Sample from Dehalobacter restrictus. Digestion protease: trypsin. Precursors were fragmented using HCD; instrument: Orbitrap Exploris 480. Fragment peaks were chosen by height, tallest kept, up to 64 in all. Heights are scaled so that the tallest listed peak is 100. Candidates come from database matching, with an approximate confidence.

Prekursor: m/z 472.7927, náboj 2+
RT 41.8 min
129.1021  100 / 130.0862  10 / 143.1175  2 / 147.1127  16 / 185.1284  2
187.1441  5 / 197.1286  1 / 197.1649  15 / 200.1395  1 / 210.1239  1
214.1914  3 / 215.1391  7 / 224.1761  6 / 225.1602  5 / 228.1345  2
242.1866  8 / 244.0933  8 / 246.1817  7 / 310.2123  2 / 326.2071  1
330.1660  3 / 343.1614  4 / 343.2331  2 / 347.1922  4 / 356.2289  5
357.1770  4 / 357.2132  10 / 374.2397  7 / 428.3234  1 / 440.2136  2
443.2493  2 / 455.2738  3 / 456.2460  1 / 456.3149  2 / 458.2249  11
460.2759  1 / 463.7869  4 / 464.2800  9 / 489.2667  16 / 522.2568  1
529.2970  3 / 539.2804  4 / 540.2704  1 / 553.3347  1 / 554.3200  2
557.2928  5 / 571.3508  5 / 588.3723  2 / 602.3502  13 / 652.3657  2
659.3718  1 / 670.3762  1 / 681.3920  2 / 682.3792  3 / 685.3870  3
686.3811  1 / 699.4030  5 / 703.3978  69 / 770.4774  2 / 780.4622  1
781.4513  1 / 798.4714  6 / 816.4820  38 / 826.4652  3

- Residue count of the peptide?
  A total of 8 residues.

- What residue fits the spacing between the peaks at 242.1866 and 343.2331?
  Taking the difference yields 101.0465, in agreement with threonine (T), residue mass 101.0477.

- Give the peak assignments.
  147.1127 y1 +K; 246.1817 y2 +V; 374.2397 y3 +Q; 489.2667 y4 +D; 602.3502 y5 +I; 703.3978 y6 +T; 816.4820 y7 +L; 242.1866 b2 +KL; 343.2331 b3 +T; 456.3149 b4 +I; 699.4030 b6 +DQ; 798.4714 b7 +V; 129.1021 y1-H2O; 130.0862 y1-NH3; 356.2289 y3-H2O; 357.2132 y3-NH3; 685.3870 y6-H2O; 224.1761 b2-H2O; 225.1602 b2-NH3; 326.2071 b3-NH3; 553.3347 b5-H2O; 554.3200 b5-NH3; 681.3920 b6-H2O; 682.3792 b6-NH3; 780.4622 b7-H2O; 781.4513 b7-NH3; 214.1914 a2; 428.3234 a4; 770.4774 a7; 463.7869 parent-H2O^2; 464.2800 parent-NH3^2; 187.1441 internal LT-CO; 197.1286 internal LT-H2O; 200.1395 internal QV-CO; 215.1391 internal LT; 228.1345 internal QV; 244.0933 internal DQ; 330.1660 internal TID; 343.1614 internal DQV; 357.1770 internal IDQ; 443.2493 internal LTID; 456.2460 internal IDQV; 458.2249 internal TIDQ

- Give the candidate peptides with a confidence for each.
  KLTIDQVK 99%

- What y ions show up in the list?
  y1, y2, y3, y4, y5, y6 and y7.